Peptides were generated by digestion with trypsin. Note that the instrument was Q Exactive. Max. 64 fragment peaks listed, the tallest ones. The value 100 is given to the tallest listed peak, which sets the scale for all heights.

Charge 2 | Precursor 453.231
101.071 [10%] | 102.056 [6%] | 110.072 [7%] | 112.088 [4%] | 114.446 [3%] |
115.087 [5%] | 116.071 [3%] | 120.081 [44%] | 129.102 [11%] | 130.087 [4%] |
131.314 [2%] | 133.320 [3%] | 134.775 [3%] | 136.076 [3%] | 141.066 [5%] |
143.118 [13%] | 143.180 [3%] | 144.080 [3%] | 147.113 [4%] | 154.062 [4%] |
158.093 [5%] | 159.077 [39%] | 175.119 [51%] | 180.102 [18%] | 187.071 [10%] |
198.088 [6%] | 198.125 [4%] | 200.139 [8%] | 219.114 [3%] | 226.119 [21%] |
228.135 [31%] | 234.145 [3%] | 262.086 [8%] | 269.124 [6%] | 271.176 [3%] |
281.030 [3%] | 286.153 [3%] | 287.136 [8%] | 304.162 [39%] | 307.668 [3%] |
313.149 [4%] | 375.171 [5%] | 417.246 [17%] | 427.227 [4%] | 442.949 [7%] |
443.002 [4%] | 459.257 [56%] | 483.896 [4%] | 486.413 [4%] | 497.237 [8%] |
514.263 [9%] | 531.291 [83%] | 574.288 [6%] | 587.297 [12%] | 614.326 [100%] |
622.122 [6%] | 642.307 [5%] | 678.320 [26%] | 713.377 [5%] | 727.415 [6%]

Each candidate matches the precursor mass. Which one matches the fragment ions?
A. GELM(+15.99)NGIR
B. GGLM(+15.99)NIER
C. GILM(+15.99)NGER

Selected: B, GGLM(+15.99)NIER. The b and y ion matches total 2 for A, 7 for B and 2 for C.

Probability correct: 99%
Identified fragments: {"immonium E": 102.056, "immonium R-NH3": 112.088, "y1-NH3": 158.093, "y1": 175.119, "a3": 200.139, "b3": 228.135, "y2-H2O": 286.153, "y2-NH3": 287.136, "y2": 304.162, "b4": 375.171, "y3": 417.246, "y4-NH3": 514.263, "y4": 531.291, "y5-CH4SO": 614.326, "y5": 678.320, "y6-CH4SO": 727.415}